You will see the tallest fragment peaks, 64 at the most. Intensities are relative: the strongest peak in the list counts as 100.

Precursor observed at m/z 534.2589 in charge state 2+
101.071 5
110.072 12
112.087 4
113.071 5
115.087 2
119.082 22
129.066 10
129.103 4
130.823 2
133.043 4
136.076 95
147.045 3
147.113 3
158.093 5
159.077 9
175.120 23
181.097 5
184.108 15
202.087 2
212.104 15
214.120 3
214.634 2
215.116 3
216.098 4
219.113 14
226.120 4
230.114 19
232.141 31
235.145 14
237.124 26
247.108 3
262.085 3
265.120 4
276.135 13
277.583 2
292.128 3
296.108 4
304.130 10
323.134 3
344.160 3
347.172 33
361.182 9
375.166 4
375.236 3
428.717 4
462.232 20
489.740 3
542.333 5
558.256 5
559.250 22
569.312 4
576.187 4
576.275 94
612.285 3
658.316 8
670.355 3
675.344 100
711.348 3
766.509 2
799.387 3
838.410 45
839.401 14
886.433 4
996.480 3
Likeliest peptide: AGTYVNTEGR
Probability: 99%
Next best: none
Chemical formula: C44H70N14O17; Monoisotopic mass: 1066.5043 Da; Protein match: NADH-ubiquinone oxidoreductase 78 kDa subunit, mitochondrial (nuo78, P24918); Position in protein: 597-606; Precursor neutral mass: 1066.503 Da; Order not fixed by the main ion series: none
Marked peaks:
mz,ion
101.071,a2
112.087,R-NH3 immonium
129.066,b2
136.076,Y immonium
158.093,y1-NH3
159.077,int(GT)
175.120,y1
212.104,b3-H2O
214.120,int(VN)
215.116,y2-NH3
216.098,int(NT)
230.114,b3
232.141,y2
237.124,int(TY-CO)
247.108,int(TY-H2O)
265.120,int(TY)
344.160,y3-NH3
361.182,y3
375.166,b4-H2O
462.232,y4
489.740,y9-H2O++
559.250,y5-NH3
576.275,y5
658.316,y6-NH3
675.344,y6
838.410,y7
996.480,y9

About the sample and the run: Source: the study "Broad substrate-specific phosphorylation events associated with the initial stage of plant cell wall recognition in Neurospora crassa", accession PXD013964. The origin of the sample is Neurospora crassa. Experimental condition: strain: FGSC 2489; genotype: wild type; medium: Vogel's salts, pre-grown on 2% sucrose; treatment: cellobiose; dose: 0.5%; time: 2 minute. The digesting enzyme was trypsin. Analysis was carried out on Q Exactive.